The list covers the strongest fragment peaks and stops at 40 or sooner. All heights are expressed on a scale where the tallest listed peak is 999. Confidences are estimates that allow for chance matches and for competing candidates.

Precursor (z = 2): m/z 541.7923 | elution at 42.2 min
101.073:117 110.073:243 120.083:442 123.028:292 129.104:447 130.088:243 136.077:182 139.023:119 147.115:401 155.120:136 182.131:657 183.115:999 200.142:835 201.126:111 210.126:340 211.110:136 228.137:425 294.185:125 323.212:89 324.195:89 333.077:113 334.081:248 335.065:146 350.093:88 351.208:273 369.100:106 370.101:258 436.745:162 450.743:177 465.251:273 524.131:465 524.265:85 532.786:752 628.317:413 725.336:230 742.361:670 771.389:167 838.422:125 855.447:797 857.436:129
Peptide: QVLNYNGFK
Certainty: very high
Modifications: none; Error: +13.3 ppm; Intensity explained: 63%; Precursor neutral mass: 1081.570 Da; Order not fixed by the main ion series: Q1-V2
Identified fragments: a1 = 101.073, F immonium = 120.083, y1-H2O = 129.104, y1-NH3 = 130.088, Y immonium = 136.077, y1 = 147.115, a2 = 200.142, b2-H2O = 210.126, b2-NH3 = 211.110, b2 = 228.137, y2 = 294.185, b3-H2O = 323.212, b3-NH3 = 324.195, y3 = 351.208, y4 = 465.251, p-H2O++ = 532.786, y5 = 628.317, y6-NH3 = 725.336, y6 = 742.361, b7-H2O = 771.389, y7-NH3 = 838.422, y7 = 855.447

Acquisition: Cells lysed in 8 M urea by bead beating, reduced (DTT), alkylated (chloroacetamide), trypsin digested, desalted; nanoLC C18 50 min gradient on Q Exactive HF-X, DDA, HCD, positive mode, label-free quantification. Sample details: material: bacterial cells; medium: meat simulation medium; time: exponential growth phase. Enzymatic digestion was performed using trypsin. For these measurements the instrument was Q Exactive HF-X and fragmentation was done by HCD.